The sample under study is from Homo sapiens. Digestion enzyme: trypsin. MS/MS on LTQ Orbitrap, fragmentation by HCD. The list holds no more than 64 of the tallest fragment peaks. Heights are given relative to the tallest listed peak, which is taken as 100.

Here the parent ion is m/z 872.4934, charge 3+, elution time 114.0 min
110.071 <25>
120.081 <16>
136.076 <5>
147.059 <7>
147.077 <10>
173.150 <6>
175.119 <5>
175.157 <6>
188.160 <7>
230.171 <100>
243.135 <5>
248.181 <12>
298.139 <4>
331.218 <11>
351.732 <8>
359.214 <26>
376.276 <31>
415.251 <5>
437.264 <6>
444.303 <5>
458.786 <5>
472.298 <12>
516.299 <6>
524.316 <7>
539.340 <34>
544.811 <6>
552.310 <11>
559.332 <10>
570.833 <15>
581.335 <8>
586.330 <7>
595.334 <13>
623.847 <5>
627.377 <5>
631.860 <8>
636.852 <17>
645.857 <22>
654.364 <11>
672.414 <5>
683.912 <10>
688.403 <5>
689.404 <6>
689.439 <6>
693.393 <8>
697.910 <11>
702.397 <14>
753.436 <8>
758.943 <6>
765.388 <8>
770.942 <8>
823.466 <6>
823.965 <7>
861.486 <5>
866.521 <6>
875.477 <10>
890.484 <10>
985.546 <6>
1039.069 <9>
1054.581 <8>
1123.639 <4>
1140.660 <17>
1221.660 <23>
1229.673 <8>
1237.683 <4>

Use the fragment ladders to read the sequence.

The precursor ion at m/z 872.4934 carries charge 3+, so its neutral mass is 2614.458 Da.

y ladder, starting at 19.018 for water plus a proton, read from the C-terminus:
y1 376.276: +357.258 = K(+229.16)
y2 539.340: +163.064 = Y
y3 654.364: +115.024 = D
y4 753.436: +99.072 = V
y5 866.521: +113.085 = L/I
y(n) 1221.660: +355.139 = residues left unassigned
Interval from the last y ion to the full peptide (MH+): 1393.81 = residues left unassigned

b ions read from the N-terminal end; the starting point is a proton (1.007):
b1 359.214: +358.207 = E with the terminal +229.16
b2 472.298: +113.084 = L/I
b3 559.332: +87.034 = S
b4 672.414: +113.082 = L/I
b(n) 890.484: +218.070 = a mass that would fit A + M(+15.99), or M + S

Across the two ladders, b 890.484 to the complement of y 1221.660: 504.33 = a mass that would fit F + K(+229.16)

Putting the steps together: [TMT6plex]-ELSL(218.070 Da)(504.33 Da)(355.139 Da)LVDYK[TMT6plex]. This is not a full sequence. L stands for leucine or isoleucine, which have the same mass.

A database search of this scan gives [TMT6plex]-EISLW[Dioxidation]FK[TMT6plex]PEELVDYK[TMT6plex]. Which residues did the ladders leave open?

218.070 Da is W[Dioxidation], whose residues add up to 218.069.
504.33 Da is FK[TMT6plex], whose residues add up to 504.326.
355.139 Da is PEE, whose residues add up to 355.138.
The whole peptide comes to 2614.450 Da, against 2614.458 measured.

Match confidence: probable, 90%
Annotation:
ion	m/z
cleaved tag	230.171
y2	539.340
y1	376.276
b1	359.214
y8	1221.660
immonium F	120.081
b2	472.298
a1	331.218
y3	654.364
b7²⁺	697.910
b5	890.484
b3	559.332
b10²⁺	875.477
b13²⁺	1039.069
y4	753.436
y5	866.521
immonium Y	136.076
a2	444.303
b4	672.414